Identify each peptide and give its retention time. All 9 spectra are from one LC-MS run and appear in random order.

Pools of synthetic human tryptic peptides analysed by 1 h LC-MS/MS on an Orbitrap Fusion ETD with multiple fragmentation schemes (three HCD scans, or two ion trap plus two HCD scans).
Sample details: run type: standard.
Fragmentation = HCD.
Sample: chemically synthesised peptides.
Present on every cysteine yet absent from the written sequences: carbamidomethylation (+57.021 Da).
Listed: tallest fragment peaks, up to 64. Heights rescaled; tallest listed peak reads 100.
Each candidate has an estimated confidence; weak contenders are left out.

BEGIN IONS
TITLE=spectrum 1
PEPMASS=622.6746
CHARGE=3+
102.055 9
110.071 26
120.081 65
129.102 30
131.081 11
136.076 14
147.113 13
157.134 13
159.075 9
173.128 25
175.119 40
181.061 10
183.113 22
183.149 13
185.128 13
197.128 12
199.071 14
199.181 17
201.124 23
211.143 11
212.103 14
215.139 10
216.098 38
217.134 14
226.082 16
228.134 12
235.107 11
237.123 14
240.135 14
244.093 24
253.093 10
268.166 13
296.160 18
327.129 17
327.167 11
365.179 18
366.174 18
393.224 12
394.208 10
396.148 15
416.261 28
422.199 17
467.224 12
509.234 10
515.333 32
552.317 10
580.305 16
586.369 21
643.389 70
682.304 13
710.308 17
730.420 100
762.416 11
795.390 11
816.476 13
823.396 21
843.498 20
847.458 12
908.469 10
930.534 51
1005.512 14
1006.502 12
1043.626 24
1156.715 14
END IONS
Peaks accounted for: 175.119 [y1 +R], 416.261 [y3 +QL], 515.333 [y4 +V], 586.369 [y5 +A], 643.389 [y6 +G], 730.420 [y7 +S], 843.498 [y8 +L], 930.534 [y9 +S], 1043.626 [y10 +I], 1156.715 [y11 +L], 244.093 [b2 +NE], 710.308 [b6], 823.396 [b7 +L], 226.082 [b2-H2O], 327.129 [b3-H2O], 1005.512 [b9-H2O], 1006.502 [b9-NH3], 216.098 [a2], 173.128 [int(IS-CO)], 183.113 [int(IS-H2O)], 197.128 [int(TL-H2O)], 201.124 [int(IS)], 215.139 [int(TL)], 228.134 [int(VQ)], 253.093 [int(DH)], 366.174 [int(LDH)], 467.224 [int(TLDH)], 102.055 [imm E], 110.071 [imm H]
Suggested sequence: NETLDHLISLSGAVQLR
ID confidence: 0.99
Close rivals: none
RT: 47.9 min

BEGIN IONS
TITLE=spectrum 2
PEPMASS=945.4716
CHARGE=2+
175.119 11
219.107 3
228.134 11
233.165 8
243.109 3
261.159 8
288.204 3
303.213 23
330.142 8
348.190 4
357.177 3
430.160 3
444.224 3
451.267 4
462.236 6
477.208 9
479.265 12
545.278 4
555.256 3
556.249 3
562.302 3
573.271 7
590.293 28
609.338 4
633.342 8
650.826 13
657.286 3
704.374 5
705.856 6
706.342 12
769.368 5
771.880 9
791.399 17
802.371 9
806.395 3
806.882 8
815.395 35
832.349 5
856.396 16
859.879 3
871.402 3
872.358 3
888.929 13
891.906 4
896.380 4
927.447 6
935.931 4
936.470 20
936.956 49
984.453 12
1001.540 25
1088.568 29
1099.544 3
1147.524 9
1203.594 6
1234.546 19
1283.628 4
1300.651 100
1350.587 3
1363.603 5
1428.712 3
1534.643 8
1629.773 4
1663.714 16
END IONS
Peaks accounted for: 175.119 [y1 +R], 303.213 [y2 +K], 704.374 [y6], 791.399 [y7 +S], 1001.540 [y9 +PI], 1088.568 [y10 +S], 1203.594 [y11 +D], 1300.651 [y12 +P], 650.826 [y12++], 1428.712 [y13 +Q], 771.880 [y14++ +N], 1629.773 [y15 +S], 815.395 [y15++], 888.929 [y16++ +F], 261.159 [b2 +IF], 348.190 [b3 +S], 462.236 [b4 +N], 590.293 [b5 +Q], 802.371 [b7 +PD], 1099.544 [b10 +SPI], 1283.628 [y12-NH3], 705.856 [y13-H2O++], 706.342 [y13-NH3++], 806.395 [y15-H2O++], 806.882 [y15-NH3++], 444.224 [b4-H2O], 573.271 [b5-NH3], 871.402 [b8-H2O], 233.165 [a2], 562.302 [a5], 936.470 [precursor-H2O++], 936.956 [precursor-NH3++], 243.109 [int(NQ)], 330.142 [int(SNQ)], 477.208 [int(FSNQ)]
Suggested sequence: IFSNQPDSPISASQDKR
ID confidence: 0.99
Close rivals: none
RT: 26.3 min

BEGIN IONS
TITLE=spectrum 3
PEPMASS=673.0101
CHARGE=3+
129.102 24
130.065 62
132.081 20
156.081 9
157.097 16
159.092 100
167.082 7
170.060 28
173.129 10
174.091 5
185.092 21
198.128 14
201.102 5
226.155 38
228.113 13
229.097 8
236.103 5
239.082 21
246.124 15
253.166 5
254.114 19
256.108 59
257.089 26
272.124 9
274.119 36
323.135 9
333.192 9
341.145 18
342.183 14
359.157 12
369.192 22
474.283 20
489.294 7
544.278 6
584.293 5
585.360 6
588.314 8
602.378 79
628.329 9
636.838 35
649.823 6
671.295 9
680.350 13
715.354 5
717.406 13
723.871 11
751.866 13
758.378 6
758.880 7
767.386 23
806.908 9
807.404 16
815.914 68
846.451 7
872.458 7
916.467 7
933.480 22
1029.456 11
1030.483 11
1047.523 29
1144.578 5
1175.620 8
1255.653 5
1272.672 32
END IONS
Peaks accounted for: 333.192 [y2 +WK], 489.294 [y3 +R], 602.378 [y4 +L], 717.406 [y5 +D], 846.451 [y6 +E], 933.480 [y7 +S], 1047.523 [y8 +N], 1175.620 [y9 +K], 588.314 [y9++], 1272.672 [y10 +P], 636.838 [y10++], 680.350 [y11++ +S], 723.871 [y12++ +S], 767.386 [y13++ +S], 815.914 [y14++ +P], 544.278 [y14+++], 872.458 [y15++ +L], 274.119 [b2 +WS], 129.102 [y1-H2O], 1255.653 [y10-NH3], 628.329 [y10-NH3++], 715.354 [y12-NH3++], 758.378 [y13-H2O++], 758.880 [y13-NH3++], 806.908 [y14-H2O++], 807.404 [y14-NH3++], 256.108 [b2-H2O], 369.192 [b3-H2O], 246.124 [a2], 157.097 [int(PS-CO)], 167.082 [int(PS-H2O)], 185.092 [int(PS)], 226.155 [int(PK)], 254.114 [int(PSS-H2O)], 272.124 [int(PSS)], 359.157 [int(PSSS)], 159.092 [imm W]
Suggested sequence: WSLPSSSPKNSEDLRWK
ID confidence: 0.99
Close rivals: none
RT: 33.5 min

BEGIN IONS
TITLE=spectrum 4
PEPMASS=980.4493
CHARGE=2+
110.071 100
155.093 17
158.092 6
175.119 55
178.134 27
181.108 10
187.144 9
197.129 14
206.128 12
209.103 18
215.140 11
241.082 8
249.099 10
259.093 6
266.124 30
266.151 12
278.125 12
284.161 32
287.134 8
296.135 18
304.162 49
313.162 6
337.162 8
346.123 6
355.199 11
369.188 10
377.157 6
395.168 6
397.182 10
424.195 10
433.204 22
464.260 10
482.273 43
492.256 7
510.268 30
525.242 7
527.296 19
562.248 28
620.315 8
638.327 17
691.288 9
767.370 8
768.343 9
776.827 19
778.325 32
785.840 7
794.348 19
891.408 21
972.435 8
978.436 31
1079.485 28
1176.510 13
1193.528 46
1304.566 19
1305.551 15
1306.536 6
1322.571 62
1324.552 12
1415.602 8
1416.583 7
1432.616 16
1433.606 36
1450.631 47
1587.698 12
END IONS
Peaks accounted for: 175.119 [y1 +R], 304.162 [y2 +E], 433.204 [y3 +E], 562.248 [y4 +E], 691.288 [y5 +E], 778.325 [y6 +S], 891.408 [y7 +L], 978.436 [y8 +S], 1079.485 [y9 +T], 1193.528 [y10 +N], 1322.571 [y11 +E], 1450.631 [y12 +Q], 1587.698 [y13 +H], 794.348 [y13++], 215.140 [b2 +LT], 510.268 [b5 +SAH], 638.327 [b6 +Q], 767.370 [b7 +E], 158.092 [y1-NH3], 287.134 [y2-NH3], 1176.510 [y10-NH3], 1304.566 [y11-H2O], 1305.551 [y11-NH3], 1432.616 [y12-H2O], 1433.606 [y12-NH3], 785.840 [y13-NH3++], 197.129 [b2-H2O], 284.161 [b3-H2O], 355.199 [b4-H2O], 492.256 [b5-H2O], 620.315 [b6-H2O], 187.144 [a2], 482.273 [a5], 181.108 [int(AH-CO)], 209.103 [int(AH)], 241.082 [int(EE-H2O)], 259.093 [int(EE)], 266.124 [int(HQ)], 278.125 [int(SAH-H2O)], 296.135 [int(SAH)], 337.162 [int(AHQ)], 346.123 [int(SEE)], 377.157 [int(HQE-H2O)], 395.168 [int(HQE)], 397.182 [int(TSAH)], 424.195 [int(SAHQ)], 110.071 [imm H]
Suggested sequence: LTSAHQENTSLSEEEER
ID confidence: 0.99
Close rivals: none
RT: 18.7 min

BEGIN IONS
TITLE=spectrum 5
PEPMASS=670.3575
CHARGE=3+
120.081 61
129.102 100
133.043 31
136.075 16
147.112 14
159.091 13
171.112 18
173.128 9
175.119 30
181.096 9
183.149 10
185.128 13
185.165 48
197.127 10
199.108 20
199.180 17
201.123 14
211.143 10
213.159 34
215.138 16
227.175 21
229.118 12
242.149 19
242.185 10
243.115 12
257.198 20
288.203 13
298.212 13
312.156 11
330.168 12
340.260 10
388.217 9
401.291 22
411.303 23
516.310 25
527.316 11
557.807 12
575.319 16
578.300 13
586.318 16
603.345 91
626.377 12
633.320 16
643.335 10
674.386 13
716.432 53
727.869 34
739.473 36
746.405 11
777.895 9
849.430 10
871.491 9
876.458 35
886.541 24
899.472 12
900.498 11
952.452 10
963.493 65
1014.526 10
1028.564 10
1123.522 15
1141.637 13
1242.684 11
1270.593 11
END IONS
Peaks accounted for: 175.119 [y1 +R], 288.203 [y2 +L], 401.291 [y3 +I], 516.310 [y4 +D], 603.345 [y5 +S], 716.432 [y6 +L], 876.458 [y7 +C], 963.493 [y8 +S], 1123.522 [y9 +C], 1270.593 [y10 +F], 727.869 [y12++ +AL], 849.430 [y14++ +KD], 213.159 [b2 +VI], 739.473 [b7], 886.541 [b8 +F], 586.318 [y5-NH3], 1028.564 [b9-H2O], 185.165 [a2], 173.128 [int(LS-CO)], 185.128 [int(AL)], 199.180 [int(IL-CO)], 201.123 [int(LS)], 227.175 [int(IL)], 229.118 [int(DI)], 120.081 [imm F], 133.043 [imm C(cam)]
Suggested sequence: VIVKDALFCSCLSDILR
ID confidence: 0.99
Close rivals: none
RT: 50.3 min

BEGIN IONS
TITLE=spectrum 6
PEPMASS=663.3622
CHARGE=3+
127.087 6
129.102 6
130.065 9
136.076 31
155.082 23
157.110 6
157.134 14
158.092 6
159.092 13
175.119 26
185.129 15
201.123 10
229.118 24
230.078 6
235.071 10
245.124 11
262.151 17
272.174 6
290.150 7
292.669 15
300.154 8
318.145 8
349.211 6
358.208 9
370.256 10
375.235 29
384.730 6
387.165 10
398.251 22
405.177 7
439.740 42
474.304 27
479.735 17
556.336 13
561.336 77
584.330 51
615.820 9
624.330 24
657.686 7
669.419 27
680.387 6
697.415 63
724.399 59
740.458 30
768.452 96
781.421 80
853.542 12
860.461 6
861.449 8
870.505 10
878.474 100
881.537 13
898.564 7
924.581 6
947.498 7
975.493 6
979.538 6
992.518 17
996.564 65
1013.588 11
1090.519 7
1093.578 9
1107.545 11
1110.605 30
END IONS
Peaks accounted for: 175.119 [y1 +R], 262.151 [y2 +S], 375.235 [y3 +L], 474.304 [y4 +V], 561.336 [y5 +S], 724.399 [y6 +Y], 781.421 [y7 +G], 878.474 [y8 +P], 439.740 [y8++], 992.518 [y9 +N], 1107.545 [y10 +D], 398.251 [b3 +RQL], 584.330 [b4 +W], 292.669 [b4++], 697.415 [b5 +L], 349.211 [b5++], 768.452 [b6 +A], 384.730 [b6++], 881.537 [b7 +L], 996.564 [b8 +D], 1110.605 [b9 +N], 157.110 [y1-H2O], 158.092 [y1-NH3], 245.124 [y2-NH3], 358.208 [y3-NH3], 860.461 [y8-H2O], 861.449 [y8-NH3], 975.493 [y9-NH3], 1090.519 [y10-NH3], 680.387 [b5-NH3], 979.538 [b8-NH3], 1093.578 [b9-NH3], 624.330 [b11-NH3++], 370.256 [a3], 556.336 [a4], 669.419 [a5], 740.458 [a6], 853.542 [a7], 657.686 [precursor-NH3+++], 127.087 [int(PG-CO)], 155.082 [int(PG)], 157.134 [int(LA-CO)], 185.129 [int(LA)], 201.123 [int(LS)], 229.118 [int(LD)], 230.078 [int(DN)], 300.154 [int(ALD)], 318.145 [int(PGY)], 405.177 [int(PGYS)], 136.076 [imm Y], 159.092 [imm W]
Suggested sequence: RQLWLALDNPGYSVLSR
ID confidence: 0.99
Close rivals: none
RT: 46.1 min

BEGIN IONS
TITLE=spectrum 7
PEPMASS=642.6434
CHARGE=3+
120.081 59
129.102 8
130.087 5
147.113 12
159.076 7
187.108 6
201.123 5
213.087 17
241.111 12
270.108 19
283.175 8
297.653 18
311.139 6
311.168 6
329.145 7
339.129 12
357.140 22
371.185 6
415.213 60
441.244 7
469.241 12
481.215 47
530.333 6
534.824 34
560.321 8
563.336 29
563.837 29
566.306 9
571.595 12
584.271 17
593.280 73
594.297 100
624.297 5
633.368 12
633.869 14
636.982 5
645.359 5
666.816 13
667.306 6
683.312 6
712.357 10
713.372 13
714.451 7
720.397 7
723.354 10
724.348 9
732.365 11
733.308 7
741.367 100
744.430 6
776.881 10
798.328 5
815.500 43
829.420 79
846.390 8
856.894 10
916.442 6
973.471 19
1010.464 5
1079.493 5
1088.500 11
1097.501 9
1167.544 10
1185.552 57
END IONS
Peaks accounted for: 147.113 [y1 +K], 560.321 [y4 +QWV], 732.365 [y6 +GD], 829.420 [y7 +P], 415.213 [y7++], 973.471 [y9 +GS], 1088.500 [y10 +D], 1185.552 [y11 +P], 593.280 [y11++], 666.816 [y12++ +F], 723.354 [y13++ +L], 481.215 [b4], 241.111 [b4++], 594.297 [b5 +L], 297.653 [b5++], 741.367 [b6 +F], 371.185 [b6++], 1010.464 [b9 +PDG], 1097.501 [b10 +S], 129.102 [y1-H2O], 130.087 [y1-NH3], 1167.544 [y11-H2O], 584.271 [y11-H2O++], 724.348 [b6-NH3], 1079.493 [b10-H2O], 566.306 [a5], 713.372 [a6], 213.087 [int(PD)], 270.108 [int(PDG)], 357.140 [int(PDGS)], 683.312 [int(PGDQWV)], 120.081 [imm F]
Suggested sequence: HSQQLFPDGSPGDQWVK
ID confidence: 0.99
Close rivals: none
RT: 36.5 min

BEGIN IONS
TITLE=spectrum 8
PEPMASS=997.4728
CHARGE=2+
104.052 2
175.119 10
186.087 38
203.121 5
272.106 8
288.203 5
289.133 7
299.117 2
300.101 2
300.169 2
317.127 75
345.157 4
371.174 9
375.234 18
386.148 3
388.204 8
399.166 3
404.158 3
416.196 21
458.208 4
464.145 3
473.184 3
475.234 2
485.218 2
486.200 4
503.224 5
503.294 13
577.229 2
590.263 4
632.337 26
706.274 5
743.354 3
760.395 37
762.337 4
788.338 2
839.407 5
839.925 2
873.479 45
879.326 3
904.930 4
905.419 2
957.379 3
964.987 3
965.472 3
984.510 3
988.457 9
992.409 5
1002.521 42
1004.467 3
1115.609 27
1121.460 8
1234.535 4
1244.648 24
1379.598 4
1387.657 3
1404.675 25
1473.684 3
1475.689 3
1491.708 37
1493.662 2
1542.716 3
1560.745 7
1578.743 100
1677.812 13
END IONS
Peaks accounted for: 175.119 [y1 +R], 288.203 [y2 +L], 375.234 [y3 +S], 503.294 [y4 +Q], 632.337 [y5 +E], 760.395 [y6 +Q], 873.479 [y7 +L], 1002.521 [y8 +E], 1115.609 [y9 +L], 1244.648 [y10 +E], 1404.675 [y11 +C], 1491.708 [y12 +S], 1578.743 [y13 +S], 1677.812 [y14 +V], 839.407 [y14++], 904.930 [y15++ +M], 186.087 [b2 +AN], 317.127 [b3 +M], 416.196 [b4 +V], 503.224 [b5 +S], 590.263 [b6 +S], 879.326 [b8 +CE], 992.409 [b9 +L], 1121.460 [b10 +E], 1234.535 [b11 +L], 984.510 [y8-H2O], 1387.657 [y11-NH3], 1560.745 [y13-H2O], 299.117 [b3-H2O], 300.101 [b3-NH3], 399.166 [b4-NH3], 485.218 [b5-H2O], 486.200 [b5-NH3], 289.133 [a3], 388.204 [a4], 475.234 [a5], 988.457 [precursor-H2O++], 345.157 [int(NMV)], 464.145 [int(SSCE)], 104.052 [imm M]
Suggested sequence: ANMVSSCELELQEQSLR
ID confidence: 0.99
Close rivals: none
RT: 37.7 min

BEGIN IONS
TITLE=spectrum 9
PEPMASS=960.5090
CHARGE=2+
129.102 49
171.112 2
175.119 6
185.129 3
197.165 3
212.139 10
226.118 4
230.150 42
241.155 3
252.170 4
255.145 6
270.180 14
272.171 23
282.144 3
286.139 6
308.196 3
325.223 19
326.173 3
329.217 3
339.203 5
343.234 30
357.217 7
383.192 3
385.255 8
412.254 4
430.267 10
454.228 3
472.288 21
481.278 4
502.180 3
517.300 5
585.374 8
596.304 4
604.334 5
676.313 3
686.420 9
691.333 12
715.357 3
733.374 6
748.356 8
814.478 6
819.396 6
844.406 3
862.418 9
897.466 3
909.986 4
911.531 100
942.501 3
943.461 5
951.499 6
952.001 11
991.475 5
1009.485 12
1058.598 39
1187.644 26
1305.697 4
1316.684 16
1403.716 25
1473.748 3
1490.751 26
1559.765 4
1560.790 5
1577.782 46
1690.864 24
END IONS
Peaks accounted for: 175.119 [y1 +R], 272.171 [y2 +P], 385.255 [y3 +L], 472.288 [y4 +S], 585.374 [y5 +L], 686.420 [y6 +T], 814.478 [y7 +Q], 911.531 [y8 +P], 1058.598 [y9 +F], 1187.644 [y10 +E], 1316.684 [y11 +E], 1403.716 [y12 +S], 1490.751 [y13 +S], 1577.782 [y14 +S], 1690.864 [y15 +L], 909.986 [y16++ +K], 230.150 [b2 +TK], 343.234 [b3 +L], 430.267 [b4 +S], 517.300 [b5 +S], 604.334 [b6 +S], 733.374 [b7 +E], 862.418 [b8 +E], 1009.485 [b9 +F], 255.145 [y2-NH3], 1559.765 [y14-H2O], 212.139 [b2-H2O], 325.223 [b3-H2O], 412.254 [b4-H2O], 715.357 [b7-H2O], 844.406 [b8-H2O], 991.475 [b9-H2O], 951.499 [precursor-H2O++], 952.001 [precursor-NH3++], 226.118 [int(PQ)], 329.217 [int(KLS)]
Suggested sequence: TKLSSSEEFPQTLSLPR
ID confidence: 0.99
Close rivals: none
RT: 37.7 min